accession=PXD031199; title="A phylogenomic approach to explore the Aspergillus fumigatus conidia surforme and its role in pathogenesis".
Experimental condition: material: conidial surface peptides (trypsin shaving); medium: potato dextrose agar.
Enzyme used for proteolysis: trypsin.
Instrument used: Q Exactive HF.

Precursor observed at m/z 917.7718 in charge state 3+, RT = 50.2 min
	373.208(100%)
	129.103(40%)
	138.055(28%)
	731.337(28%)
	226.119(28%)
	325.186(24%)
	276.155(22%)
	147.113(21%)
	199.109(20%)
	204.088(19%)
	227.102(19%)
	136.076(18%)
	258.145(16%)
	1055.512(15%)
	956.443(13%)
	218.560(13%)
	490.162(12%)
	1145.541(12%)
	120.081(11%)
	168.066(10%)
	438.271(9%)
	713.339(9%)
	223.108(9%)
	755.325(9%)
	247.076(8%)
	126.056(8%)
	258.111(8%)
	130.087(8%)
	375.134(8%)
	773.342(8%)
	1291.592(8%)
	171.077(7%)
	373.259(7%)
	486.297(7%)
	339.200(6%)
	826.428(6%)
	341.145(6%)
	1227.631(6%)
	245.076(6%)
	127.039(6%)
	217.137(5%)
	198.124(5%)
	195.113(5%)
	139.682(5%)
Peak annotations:
147.113: y1
276.155: y2
373.208: y3
486.297: y4
1145.541: y10
247.076: b2
375.134: b3
490.162: b4
731.337: b6
956.443: b8
1055.512: b9
129.103: y1-H2O
130.087: y1-NH3
258.145: y2-H2O
826.428: y7-H2O
1291.592: y11-NH3
713.339: b6-H2O
198.124: internal PQ-CO
199.109: internal PE-CO
226.119: internal PQ
227.102: internal PE
245.076: internal ED
258.111: internal EQ
325.186: internal PQV
339.200: internal LPQ
438.271: internal LPQV
136.076: Imm-Y
Interpretation: MDQDKLPQVISTSYGEDEQTIPEK
Reliability: 90%
Monoisotopic mass: 2750.2957 Da; Explained intensity: 75%; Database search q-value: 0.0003; Protein: Tripeptidyl-peptidase sed2 (sed2, Q70J59); Order not fixed by the main ion series: M1-D2, K5-L6, P7-Q8, I10-Y14, G15-T20